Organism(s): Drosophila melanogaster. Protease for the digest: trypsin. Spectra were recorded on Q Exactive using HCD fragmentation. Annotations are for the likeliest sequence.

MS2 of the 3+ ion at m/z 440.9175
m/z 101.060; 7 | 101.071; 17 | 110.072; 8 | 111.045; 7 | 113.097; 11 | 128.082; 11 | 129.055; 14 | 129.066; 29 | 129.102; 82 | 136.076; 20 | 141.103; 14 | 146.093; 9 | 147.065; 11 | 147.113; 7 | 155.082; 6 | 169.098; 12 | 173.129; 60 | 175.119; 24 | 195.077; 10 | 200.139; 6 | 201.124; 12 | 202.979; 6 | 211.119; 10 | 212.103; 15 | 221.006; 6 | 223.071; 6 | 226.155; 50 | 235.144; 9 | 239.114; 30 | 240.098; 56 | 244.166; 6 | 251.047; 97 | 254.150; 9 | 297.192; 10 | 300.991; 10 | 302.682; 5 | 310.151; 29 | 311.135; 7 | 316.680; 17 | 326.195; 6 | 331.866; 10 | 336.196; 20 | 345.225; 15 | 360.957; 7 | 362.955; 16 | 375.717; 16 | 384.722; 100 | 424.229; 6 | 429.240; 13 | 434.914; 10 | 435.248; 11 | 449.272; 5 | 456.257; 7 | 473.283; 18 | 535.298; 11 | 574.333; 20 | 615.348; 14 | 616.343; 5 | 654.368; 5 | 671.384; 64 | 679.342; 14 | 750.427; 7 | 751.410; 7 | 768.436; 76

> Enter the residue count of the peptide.
The peptide has 12 residues.

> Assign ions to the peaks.
101.071	a1
141.103	internal-AP-CO
169.098	internal-AP
175.119	y1
226.155	internal-PK
239.114	b2-H2O
240.098	b2-NH3
297.192	internal-APK
310.151	b3-H2O
311.135	b3-NH3
316.680	b6-H2O^2+
331.866	y9^3+
336.196	y6^2+
345.225	y3
375.717	y7-H2O^2+
384.722	y7^2+
434.914	p-H2O^3+
435.248	p-H2O^3+ M+1
456.257	y4-NH3
473.283	y4
535.298	b5-H2O
574.333	y5
671.384	y6
750.427	y7-H2O
751.410	y7-NH3
768.436	y7

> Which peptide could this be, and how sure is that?
QQAPKPPTQAVR [very high, 99%]